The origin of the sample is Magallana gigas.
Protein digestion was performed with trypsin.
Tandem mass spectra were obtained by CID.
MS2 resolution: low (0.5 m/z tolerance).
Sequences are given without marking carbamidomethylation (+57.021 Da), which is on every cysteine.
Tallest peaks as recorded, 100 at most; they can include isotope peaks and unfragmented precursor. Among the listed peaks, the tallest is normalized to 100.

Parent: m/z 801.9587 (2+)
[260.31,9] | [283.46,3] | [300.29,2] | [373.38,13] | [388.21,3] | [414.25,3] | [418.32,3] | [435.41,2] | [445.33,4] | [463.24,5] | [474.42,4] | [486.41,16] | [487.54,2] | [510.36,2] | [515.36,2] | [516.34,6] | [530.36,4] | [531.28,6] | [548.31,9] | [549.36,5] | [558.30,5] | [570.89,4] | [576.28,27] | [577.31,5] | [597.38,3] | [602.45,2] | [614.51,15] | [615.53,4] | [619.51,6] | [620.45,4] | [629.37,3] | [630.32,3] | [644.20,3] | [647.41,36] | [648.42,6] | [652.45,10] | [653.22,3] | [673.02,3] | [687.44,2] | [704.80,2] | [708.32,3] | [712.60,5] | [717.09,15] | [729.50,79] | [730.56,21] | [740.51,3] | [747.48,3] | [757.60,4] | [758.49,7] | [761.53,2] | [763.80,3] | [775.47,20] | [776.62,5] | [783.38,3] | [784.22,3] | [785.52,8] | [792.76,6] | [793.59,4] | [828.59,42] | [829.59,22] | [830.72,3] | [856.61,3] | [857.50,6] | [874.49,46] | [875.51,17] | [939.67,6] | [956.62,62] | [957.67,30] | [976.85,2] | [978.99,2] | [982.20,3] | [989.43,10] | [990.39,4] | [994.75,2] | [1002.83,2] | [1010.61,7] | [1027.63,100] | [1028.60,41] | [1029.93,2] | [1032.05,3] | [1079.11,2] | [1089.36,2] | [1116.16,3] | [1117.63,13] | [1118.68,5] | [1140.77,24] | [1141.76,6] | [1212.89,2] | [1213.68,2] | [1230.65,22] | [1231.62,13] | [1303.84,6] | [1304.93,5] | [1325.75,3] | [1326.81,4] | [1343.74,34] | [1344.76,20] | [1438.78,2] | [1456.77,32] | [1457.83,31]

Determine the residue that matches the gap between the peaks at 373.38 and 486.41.
A residue mass of 113.08, that of leucine or isoleucine (L/I), matches the observed gap of 113.03.

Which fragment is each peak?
[(260.31, "y2 +IK"), (373.38, "y3 +L"), (486.41, "y4 +L"), (614.51, "y5 +Q"), (729.50, "y6 +D"), (828.59, "y7 +V"), (956.62, "y8 +Q"), (1027.63, "y9 +A"), (1140.77, "y10 +L"), (570.89, "y10 2+"), (1303.84, "y11 +Y"), (652.45, "y11 2+"), (717.09, "y12 2+ +E"), (300.29, "b3 +GLE"), (463.24, "b4 +Y"), (576.28, "b5 +L"), (647.41, "b6 +A"), (775.47, "b7 +Q"), (874.49, "b8 +V"), (989.43, "b9 +D"), (1117.63, "b10 +Q"), (1230.65, "b11 +L"), (1343.74, "b12 +L"), (1456.77, "b13 +I"), (939.67, "y8-NH3"), (1010.61, "y9-NH3"), (445.33, "b4-H2O"), (558.30, "b5-H2O"), (629.37, "b6-H2O"), (758.49, "b7-NH3"), (857.50, "b8-NH3"), (1325.75, "b12-H2O"), (1326.81, "b12-NH3"), (1438.78, "b13-H2O"), (548.31, "a5"), (747.48, "a7"), (487.54, "y4 isotope"), (577.31, "b5 isotope"), (615.53, "y5 isotope"), (648.42, "b6 isotope"), (730.56, "y6 isotope"), (776.62, "b7 isotope"), (829.59, "y7 isotope"), (875.51, "b8 isotope"), (957.67, "y8 isotope"), (990.39, "b9 isotope"), (1028.60, "y9 isotope"), (1118.68, "b10 isotope"), (1141.76, "y10 isotope"), (1231.62, "b11 isotope"), (1304.93, "y11 isotope"), (1344.76, "b12 isotope"), (1457.83, "b13 isotope")]

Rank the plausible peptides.
GLEYLAQVDQLLIK
Confidence in the match: 99%

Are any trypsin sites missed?
Count: 0.

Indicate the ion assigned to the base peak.
m/z 1027.63, ion y9, the last 9 residues (AQVDQLLIK), charge 1+.

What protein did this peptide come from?
Myosin motor domain-containing protein (A0A8W8J2Y8), residues 1302 to 1315; the same sequence is also encoded elsewhere (other genes: 8).

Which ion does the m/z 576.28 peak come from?
The peak at m/z 576.28 is b5: the first 5 residues (GLEYL), charge 1+.